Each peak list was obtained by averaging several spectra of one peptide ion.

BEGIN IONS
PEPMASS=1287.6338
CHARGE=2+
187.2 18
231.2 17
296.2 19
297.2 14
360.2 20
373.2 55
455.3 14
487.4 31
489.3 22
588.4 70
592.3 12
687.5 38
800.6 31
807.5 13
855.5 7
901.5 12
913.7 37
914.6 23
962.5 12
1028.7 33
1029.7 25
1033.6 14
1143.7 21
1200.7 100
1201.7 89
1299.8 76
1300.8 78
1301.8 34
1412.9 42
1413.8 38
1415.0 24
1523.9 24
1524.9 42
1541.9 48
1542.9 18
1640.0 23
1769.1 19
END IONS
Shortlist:
- M[Oxidation]TEEIGEQVQ[Deamidated]IVGDDLLVTNPTR (very likely, 90%)
- M[Oxidation]TEEIGEQ[Deamidated]VQIVGDDLLVTNPTR (long shot, 10%)
Too few site-determining ions to place the modification firmly.
Elemental formula: C108H180N28O42S | Theoretical neutral mass: 2573.2531 Da | Share of listed intensity explained: 81% | Protein match: Enolase 2 (ENO2, P42895) | Organism: Zea mays | Order not fixed by the main ion series: M1-E7, Q8-V9, P21-R23
Peak annotations, assuming the first:
* 373.2 = y3
* 487.4 = y4
* 588.4 = y5
* 687.5 = y6
* 800.6 = y7
* 913.7 = y8
* 1028.7 = y9
* 1143.7 = y10
* 1200.7 = y11
* 1299.8 = y12
* 1412.9 = y13
* 1541.9 = y14
* 1769.1 = y16
* 1033.6 = b9
* 1523.9 = y14-H2O
* 231.2 = b2-H2O
* 360.2 = b3-H2O
* 489.3 = b4-H2O
* 592.3 = a5
* 914.6 = y8 M+1
* 1029.7 = y9 M+1
* 1201.7 = y11 M+1
* 1300.8 = y12 M+1
* 1413.8 = y13 M+1
* 1542.9 = y14 M+1

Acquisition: This sample is of Zea mays origin. Peptide fragmentation: HCD. Fragment tolerance: 0.5 m/z.